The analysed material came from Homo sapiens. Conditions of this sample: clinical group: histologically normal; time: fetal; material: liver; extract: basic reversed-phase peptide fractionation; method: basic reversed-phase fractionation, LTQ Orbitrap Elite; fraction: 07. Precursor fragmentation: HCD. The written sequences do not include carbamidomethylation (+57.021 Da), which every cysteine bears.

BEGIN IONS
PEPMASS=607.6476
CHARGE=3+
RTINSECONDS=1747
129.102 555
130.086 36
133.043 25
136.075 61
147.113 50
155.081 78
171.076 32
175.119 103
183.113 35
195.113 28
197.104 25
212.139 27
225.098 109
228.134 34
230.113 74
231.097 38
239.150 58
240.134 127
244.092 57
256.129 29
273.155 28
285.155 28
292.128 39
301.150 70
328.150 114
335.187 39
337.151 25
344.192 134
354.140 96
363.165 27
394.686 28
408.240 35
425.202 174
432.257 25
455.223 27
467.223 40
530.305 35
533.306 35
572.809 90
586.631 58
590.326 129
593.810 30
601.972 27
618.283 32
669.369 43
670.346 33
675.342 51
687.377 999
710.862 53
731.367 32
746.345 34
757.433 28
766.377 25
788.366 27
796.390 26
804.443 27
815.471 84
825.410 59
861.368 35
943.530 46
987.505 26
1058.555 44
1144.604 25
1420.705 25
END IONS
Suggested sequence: (+43.01)-KTQAYQDQKPGTSGLR (99%)
Formula: C76H125N25O27; Calculated mass: 1819.9177 Da; Intensity explained: 56%; Protein match: Phosphoglucomutase-1 (PGM1, P36871); Residues: 8-23; Order taken from the database: S13-L15
Fragment matches: 136.075 [immonium Y], 155.081 [internal-PG], 175.119 [y_1], 230.113 [internal-TQ], 244.092 [internal-QD], 256.129 [b_2-17], 273.155 [b_2], 292.128 [internal-YQ], 301.150 [internal-TQA], 335.187 [y_7-18(2+)], 344.192 [y_7(2+)], 363.165 [internal-QAY], 408.240 [y_8(2+)], 432.257 [y_4], 455.223 [b_4-17], 533.306 [y_5], 590.326 [y_6], 593.810 [y_11(2+)], 601.972 [parent-17(3+)], 618.283 [b_5-17], 669.369 [y_7-18], 670.346 [y_7-17], 675.342 [y_12(2+)], 687.377 [y_7], 710.862 [y_13(2+)], 746.345 [b_6-17], 766.377 [y_14-17(2+)], 815.471 [y_8], 825.410 [y_15(2+)], 861.368 [b_7-17], 943.530 [y_9], 1058.555 [y_10], 1420.705 [y_13]